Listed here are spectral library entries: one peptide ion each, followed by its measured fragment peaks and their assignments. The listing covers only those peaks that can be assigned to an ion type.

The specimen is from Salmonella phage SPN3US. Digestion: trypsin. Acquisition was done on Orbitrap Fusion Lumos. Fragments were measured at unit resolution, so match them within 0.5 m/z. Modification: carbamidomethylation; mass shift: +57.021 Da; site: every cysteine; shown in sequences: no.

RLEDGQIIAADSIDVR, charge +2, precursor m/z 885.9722
129.2 73 a1
157.1 96 y1-H2O
175.2 276 y1
257.3 65 y2-NH3
274.2 999 y2
399.2 90 b3
497.3 69 b4-NH3
514.3 338 b4
515.3 54 b4 isotope
589.3 219 y5
812.6 59 b7
877.3 330 p-H2O 2+
941.5 82 y9-H2O
1182.6 127 b11
1257.7 115 y12
1497.8 143 b14
Assignment confidence: almost certain

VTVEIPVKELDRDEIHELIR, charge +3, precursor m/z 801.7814
110.1 94 H immonium
173.1 270 a2
175.1 172 y1
183.1 163 b2-H2O
201.1 354 b2
272.1 88 a3
282.2 201 b3-H2O
300.1 49 b3
401.2 130 y3
411.2 46 b4-H2O
429.2 142 b4
430.2 46 b4 isotope
530.3 47 y4
590.8 111 y9 2+
704.8 64 y11 2+
780.3 45 y6
833.5 90 y13 2+
883.1 70 y14 2+
909.5 52 y7
922.7 90 y15-H2O 2+
931.5 999 y15 2+
988.1 182 y16 2+
1052.6 208 y17 2+
1102.1 141 y18 2+
1152.6 49 y19 2+
Assignment confidence: almost certain